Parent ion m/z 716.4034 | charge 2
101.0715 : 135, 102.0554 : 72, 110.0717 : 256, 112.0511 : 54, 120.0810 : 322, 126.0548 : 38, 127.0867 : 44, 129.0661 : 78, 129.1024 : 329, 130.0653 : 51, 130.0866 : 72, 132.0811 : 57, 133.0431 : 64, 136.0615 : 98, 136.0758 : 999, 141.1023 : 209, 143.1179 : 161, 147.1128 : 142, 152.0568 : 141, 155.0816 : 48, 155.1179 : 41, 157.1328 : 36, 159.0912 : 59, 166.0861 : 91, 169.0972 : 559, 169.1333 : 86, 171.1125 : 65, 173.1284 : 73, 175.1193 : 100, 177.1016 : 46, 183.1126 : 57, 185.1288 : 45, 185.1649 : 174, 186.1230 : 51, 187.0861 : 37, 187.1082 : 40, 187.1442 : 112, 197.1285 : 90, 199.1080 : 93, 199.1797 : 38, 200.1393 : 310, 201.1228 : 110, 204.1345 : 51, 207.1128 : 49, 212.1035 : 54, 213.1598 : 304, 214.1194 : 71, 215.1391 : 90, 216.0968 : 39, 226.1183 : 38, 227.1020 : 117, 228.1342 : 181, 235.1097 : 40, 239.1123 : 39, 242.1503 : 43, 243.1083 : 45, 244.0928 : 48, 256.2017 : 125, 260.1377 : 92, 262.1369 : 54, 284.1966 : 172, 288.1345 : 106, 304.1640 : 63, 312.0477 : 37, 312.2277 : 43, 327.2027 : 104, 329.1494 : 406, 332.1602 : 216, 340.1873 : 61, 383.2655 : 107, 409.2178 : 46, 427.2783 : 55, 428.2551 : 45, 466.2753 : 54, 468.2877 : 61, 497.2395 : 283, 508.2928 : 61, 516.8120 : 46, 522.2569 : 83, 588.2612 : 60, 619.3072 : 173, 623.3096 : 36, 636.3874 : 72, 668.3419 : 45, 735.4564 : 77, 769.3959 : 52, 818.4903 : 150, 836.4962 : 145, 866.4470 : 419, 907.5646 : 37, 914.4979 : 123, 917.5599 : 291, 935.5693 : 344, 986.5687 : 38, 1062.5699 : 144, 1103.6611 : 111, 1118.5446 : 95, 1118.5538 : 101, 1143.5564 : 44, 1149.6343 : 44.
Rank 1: KVTHAVVTVPAYF
Conf.: secure
Other contenders: none in contention
Elemental formula: C69H106N16O17
Monoisotopic mass: 1430.7922 Da
Precursor error: +0.0 ppm
Intensity explained: 34%
Bonds covered: 8 of 12
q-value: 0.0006
Taxon: Mus musculus
Measured neutral mass: 1430.792 Da
Peptide ends: one end was not made by the enzyme
Stretches of unproven order: K1-H4, A5-V6
Labelled peaks:
110.07: immonium H
120.08: immonium F
136.08: immonium Y
166.09: y1
329.15: y2
332.16: int(PAY)
409.22: int(VTHA)
466.28: b4
468.29: b9(2+)
497.24: y4
508.29: b10-17(2+)
516.81: b10(2+)
636.39: b6
735.46: b7
818.49: b8-18
836.50: b8
917.56: b9-18
935.57: b9
1103.66: b11

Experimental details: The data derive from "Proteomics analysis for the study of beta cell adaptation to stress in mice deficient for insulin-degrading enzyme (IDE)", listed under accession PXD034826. Material from Mus musculus was analysed. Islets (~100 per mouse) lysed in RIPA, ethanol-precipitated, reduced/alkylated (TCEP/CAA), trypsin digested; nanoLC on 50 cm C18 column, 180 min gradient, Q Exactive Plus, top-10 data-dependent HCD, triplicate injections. Experimental condition: strain: NOD; material: pancreatic islets. The proteins were cleaved with trypsin. Peaks come from MaxQuant's processed lists, in which most multiply charged fragments are given as 1+.